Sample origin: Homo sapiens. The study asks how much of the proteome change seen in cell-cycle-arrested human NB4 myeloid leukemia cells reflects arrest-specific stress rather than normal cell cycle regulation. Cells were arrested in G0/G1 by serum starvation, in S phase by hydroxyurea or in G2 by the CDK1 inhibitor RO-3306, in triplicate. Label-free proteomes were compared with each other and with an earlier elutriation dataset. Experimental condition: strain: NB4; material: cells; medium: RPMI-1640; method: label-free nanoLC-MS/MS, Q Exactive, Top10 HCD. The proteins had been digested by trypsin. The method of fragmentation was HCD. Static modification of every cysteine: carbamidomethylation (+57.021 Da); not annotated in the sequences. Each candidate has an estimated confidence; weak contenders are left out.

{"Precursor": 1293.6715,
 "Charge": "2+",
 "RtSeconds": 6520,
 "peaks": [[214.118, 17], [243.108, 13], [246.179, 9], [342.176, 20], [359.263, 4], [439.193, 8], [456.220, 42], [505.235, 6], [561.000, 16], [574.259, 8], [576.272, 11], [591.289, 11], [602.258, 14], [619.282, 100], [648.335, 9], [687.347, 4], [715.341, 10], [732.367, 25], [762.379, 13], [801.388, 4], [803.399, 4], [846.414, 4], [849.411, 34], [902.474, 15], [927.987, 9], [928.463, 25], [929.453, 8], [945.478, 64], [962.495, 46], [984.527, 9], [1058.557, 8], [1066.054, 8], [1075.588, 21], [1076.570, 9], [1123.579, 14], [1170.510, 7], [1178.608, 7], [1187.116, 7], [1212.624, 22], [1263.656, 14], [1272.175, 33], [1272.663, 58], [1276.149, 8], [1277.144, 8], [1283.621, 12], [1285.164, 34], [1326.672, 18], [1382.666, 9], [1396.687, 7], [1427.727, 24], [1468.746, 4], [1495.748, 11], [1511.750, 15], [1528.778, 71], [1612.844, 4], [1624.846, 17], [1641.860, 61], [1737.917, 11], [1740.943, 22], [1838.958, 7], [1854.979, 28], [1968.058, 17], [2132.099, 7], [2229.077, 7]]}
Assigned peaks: y_2 +VK at 246.179; y_3 +L at 359.263; y_5 +CE at 648.335; y_6 +N at 762.379; y_7 +S at 849.411; y_8 +L at 962.495; y_9 +I at 1075.588; y_10 +H at 1212.624; y_11 +N at 1326.672; y_12 +T at 1427.727; y_13 +T at 1528.778; y_14 +I at 1641.860; y_15 +V at 1740.943; y_16 +N at 1854.979; y_16^2+ at 927.987; y_17 +L at 1968.058; y_17^2+ at 984.527; y_18^2+ +Y at 1066.054; y_20^2+ +QN at 1187.116; b_2 +(+43.01)-GL at 214.118; b_3 +Q at 342.176; b_4 +N at 456.220; b_5 +Y at 619.282; b_6 +L at 732.367; b_7 +N at 846.414; b_8 +V at 945.478; b_9 +I at 1058.557; b_13 at 1511.750; b_14 +I at 1624.846; b_15 +L at 1737.917; y_20-NH3^2+ at 1178.608; b_4-NH3 at 439.193; b_5-NH3 at 602.258; b_6-NH3 at 715.341; b_8-NH3 at 928.463; a_5 at 591.289; precursor-NH3^2+ at 1285.164; internal QN at 243.108; internal NYLN at 505.235
Best candidate: (+43.01)-GLQNYLNVITTNHILSNCELVK
Estimated probability: 0.99
Modified residues: carbamylation on the N-terminus; Chemical formula: C112H184N32O36S; Precursor mass error: +0.5 ppm; Explained intensity: 75%; Protein's organism: Homo sapiens; Neutral mass: 2585.328 Da; Order not shown by the fragments: G1-L2, C18-E19, V21-K22